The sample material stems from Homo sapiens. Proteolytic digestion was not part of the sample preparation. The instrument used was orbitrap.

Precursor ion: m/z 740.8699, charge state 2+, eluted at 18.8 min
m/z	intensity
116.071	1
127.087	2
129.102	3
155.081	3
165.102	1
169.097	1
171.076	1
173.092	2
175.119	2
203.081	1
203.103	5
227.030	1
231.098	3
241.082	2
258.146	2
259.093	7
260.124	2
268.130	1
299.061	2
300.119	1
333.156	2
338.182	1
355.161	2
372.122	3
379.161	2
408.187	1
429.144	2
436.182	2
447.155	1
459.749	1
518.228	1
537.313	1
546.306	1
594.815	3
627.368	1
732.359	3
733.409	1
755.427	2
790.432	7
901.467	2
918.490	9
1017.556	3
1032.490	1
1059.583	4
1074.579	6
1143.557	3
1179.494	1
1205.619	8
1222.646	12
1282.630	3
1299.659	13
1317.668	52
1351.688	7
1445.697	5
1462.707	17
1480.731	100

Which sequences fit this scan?
EEMGVQGGRAKRY
ID confidence: 0.99

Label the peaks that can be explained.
{"231.098": "a2", "241.082": "b2-H2O", "259.093": "b2", "338.182": "y2", "372.122": "b3-H2O", "429.144": "b4-H2O", "447.155": "b4", "459.749": "y8-NH3++", "537.313": "y4", "546.306": "y10++", "732.359": "precursor-NH3++", "733.409": "y6-NH3", "790.432": "y7-NH3", "918.490": "y8-NH3", "1017.556": "y9-NH3", "1074.579": "y10-NH3", "1143.557": "b11", "1205.619": "y11-NH3", "1222.646": "y11", "1282.630": "b12-NH3", "1299.659": "b12", "1351.688": "y12", "1480.731": "precursor"}

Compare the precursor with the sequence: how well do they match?
The error is 0.0 ppm relative to the theoretical m/z of 740.8699.

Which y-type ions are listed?
y2, y4, y10, y11 and y12.